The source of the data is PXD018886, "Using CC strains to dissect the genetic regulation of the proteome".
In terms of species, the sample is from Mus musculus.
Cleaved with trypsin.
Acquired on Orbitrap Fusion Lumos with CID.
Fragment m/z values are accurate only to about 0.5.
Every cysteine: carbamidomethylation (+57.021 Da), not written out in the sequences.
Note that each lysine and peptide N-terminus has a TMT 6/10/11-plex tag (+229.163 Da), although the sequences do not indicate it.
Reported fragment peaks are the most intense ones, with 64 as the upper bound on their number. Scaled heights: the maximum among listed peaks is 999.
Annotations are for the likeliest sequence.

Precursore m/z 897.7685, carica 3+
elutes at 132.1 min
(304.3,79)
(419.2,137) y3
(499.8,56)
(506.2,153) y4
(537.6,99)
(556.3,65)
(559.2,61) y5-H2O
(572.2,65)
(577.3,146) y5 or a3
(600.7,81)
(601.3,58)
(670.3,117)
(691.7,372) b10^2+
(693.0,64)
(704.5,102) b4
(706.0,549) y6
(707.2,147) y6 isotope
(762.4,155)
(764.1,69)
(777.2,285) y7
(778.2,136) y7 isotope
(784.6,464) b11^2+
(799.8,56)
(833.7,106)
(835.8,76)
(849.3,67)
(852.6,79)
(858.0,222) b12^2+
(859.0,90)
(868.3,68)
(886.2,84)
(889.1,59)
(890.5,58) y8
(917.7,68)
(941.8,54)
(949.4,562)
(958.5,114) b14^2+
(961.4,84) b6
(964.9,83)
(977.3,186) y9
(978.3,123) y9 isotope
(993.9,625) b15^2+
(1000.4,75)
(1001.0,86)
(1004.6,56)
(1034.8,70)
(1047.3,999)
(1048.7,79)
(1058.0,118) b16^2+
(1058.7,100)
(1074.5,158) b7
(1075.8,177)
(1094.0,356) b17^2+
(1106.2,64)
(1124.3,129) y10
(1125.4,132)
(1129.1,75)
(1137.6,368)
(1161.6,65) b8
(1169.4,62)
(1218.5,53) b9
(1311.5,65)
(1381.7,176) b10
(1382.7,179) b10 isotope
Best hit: NFNVEQISGYWFSIAEASDER (high)
Elemental formula: C118[13C]4H176N29[15N]O39; Theoretical neutral mass: 2690.2816 Da; Error: +0.8 ppm; Explained intensity: 52%; Bond coverage: 14 of 20; Protein match: Major urinary protein 21 (Mup21, Q80YX8); Position in protein: 28-48; Stretches of unproven order: N1-V4, E5-Q6, D19-R21